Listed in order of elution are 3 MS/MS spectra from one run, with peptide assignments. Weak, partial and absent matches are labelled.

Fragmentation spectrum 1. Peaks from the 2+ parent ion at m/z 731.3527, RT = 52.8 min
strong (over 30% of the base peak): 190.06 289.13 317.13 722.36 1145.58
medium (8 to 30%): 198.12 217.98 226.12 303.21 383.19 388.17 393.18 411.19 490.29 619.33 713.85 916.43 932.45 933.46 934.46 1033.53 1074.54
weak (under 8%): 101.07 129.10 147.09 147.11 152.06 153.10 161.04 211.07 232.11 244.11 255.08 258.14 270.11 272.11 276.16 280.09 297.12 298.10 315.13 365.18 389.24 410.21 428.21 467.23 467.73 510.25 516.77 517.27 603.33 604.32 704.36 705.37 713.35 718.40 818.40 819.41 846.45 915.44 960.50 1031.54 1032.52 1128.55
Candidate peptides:
* [Carbamidomethyl]-C[Carbamidomethyl]VANNQVETLEK | toss-up
Precursor neutral mass: 1460.691 Da
Peak identities:
101.07,immonium Q
129.10,y1-H2O
147.11,y1
190.06,a1
258.14,y2-H2O
276.16,y2
289.13,a2
317.13,b2
388.17,b3
389.24,y3
490.29,y4
619.33,y5
718.40,y6
846.45,y7
960.50,y8
1074.54,y9
1128.55,y10-NH3
1145.58,y10

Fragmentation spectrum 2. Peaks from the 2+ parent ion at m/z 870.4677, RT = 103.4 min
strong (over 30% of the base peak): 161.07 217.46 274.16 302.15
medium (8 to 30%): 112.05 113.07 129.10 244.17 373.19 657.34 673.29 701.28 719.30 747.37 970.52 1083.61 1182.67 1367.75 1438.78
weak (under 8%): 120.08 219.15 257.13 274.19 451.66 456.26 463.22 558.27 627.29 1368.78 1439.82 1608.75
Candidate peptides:
* [Carbamidomethyl]-MIAGQVLDINLAAEPK | long shot
Precursor neutral mass: 1738.921 Da
Peak identities:
129.10,y1-H2O
161.07,a1
244.17,y2
257.13,int AGQ
274.16,a2
302.15,b2
373.19,b3
558.27,b5
657.34,b6
970.52,y9
1083.61,y10
1182.67,y11
1367.75,b13
1438.78,y14

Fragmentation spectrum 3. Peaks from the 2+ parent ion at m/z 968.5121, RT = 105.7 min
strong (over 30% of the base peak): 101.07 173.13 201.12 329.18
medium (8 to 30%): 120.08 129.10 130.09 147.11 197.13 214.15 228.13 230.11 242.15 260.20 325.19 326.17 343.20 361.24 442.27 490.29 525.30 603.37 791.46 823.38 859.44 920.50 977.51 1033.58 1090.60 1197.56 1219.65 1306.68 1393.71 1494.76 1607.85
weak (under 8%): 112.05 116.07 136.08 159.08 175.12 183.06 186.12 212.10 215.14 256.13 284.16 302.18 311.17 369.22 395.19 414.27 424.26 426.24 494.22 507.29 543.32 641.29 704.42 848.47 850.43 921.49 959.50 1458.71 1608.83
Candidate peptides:
* TVQLTSSE[Carbamidomethyl]LESTLETLK | toss-up
* TVQLTSSELE[Carbamidomethyl]STLETLK | long shot
Precursor neutral mass: 1935.010 Da
Peak identities, assuming the first:
101.07,immonium Q
129.10,y1-H2O
130.09,y1-NH3
147.11,y1
173.13,a2
197.13,int LT-H2O
201.12,b2
214.15,int QL-CO
215.14,int LT
228.13,int VQ
242.15,int QL
260.20,y2
311.17,b3-H2O
325.19,int QLT-H2O
329.18,b3
343.20,int QLT
361.24,y3
414.27,a4
424.26,b4-H2O
442.27,b4
490.29,y4
525.30,b5-H2O
543.32,b5
603.37,y5
704.42,y6
791.46,y7
859.44,y15-H2O²⁺
920.50,y8
959.50,p-H2O²⁺
1033.58,y9
1219.65,y10
1306.68,y11
1393.71,y12
1494.76,y13
1607.85,y14

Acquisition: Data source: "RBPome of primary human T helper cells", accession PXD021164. In terms of species, the sample is from Homo sapiens. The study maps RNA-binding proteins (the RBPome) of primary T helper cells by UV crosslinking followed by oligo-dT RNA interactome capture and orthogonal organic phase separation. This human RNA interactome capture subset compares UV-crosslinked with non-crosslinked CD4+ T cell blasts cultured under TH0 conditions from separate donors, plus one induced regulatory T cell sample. Sample conditions: material: induced regulatory CD4+ T cells; treatment: UV crosslinking; extract: oligo-dT RNA interactome capture eluate, RNase treated. The peptides result from digestion with trypsin. Instrument and fragmentation method: Q Exactive HF, HCD.